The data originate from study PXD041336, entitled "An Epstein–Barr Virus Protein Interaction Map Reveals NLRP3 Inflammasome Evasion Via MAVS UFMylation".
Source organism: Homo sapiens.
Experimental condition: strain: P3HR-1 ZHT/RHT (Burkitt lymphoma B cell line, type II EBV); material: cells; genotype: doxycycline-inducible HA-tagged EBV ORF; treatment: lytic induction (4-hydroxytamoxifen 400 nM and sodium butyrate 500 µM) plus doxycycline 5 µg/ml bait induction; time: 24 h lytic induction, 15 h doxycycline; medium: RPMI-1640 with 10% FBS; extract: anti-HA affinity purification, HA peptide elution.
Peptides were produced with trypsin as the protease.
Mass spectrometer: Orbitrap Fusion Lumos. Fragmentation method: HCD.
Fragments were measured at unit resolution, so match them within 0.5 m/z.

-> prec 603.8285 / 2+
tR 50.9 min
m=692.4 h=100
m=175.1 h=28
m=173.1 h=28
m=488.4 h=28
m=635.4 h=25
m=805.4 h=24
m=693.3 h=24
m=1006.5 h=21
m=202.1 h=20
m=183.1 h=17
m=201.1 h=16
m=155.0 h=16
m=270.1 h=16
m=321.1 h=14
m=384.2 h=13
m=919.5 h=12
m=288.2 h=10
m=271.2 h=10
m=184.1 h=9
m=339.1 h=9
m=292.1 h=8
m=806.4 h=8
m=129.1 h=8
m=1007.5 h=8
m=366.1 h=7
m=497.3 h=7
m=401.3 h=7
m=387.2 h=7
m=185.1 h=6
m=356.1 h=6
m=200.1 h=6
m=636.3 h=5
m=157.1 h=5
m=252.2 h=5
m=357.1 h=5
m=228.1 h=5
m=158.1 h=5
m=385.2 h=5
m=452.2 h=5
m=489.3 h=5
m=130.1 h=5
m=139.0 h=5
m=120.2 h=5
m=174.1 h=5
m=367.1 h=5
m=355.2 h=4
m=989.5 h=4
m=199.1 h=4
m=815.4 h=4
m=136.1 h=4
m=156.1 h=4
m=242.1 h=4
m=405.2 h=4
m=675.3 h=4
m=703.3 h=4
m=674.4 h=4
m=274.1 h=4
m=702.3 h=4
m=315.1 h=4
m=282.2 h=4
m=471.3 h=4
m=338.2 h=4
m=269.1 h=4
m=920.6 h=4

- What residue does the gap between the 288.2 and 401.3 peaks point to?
  Observed difference: 113.1. Matching residue: leucine or isoleucine (L/I). Residue mass: 113.1.

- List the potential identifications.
  ATDLGLFSVQR (confidence 0.90); else ATDLLGFSVQR (confidence 0.05)
These differ by one swap of neighbours.

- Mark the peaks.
  175.1 y1, 173.1 b2, 805.4 b8, 155.0 b2-H2O, 270.1 b3-H2O, 384.2 y3-H2O or b4-NH3, 919.5 y8, 288.2 b3, 401.3 b4, 157.1 y1-H2O, 489.3 y4, 120.2 F immonium, 471.3 y4-H2O, 920.6 y8 iso1

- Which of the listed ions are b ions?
  b2, b3, b4 and b8.

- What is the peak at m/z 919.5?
  What appears at m/z 919.5 is y8, namely the last 8 residues (LGLFSVQR), charge 1+.

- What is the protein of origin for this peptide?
  Protocadherin beta-1 (PCDHB1, Q9Y5F3), residues 610 to 620.

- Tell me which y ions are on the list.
  y1, y4 and y8.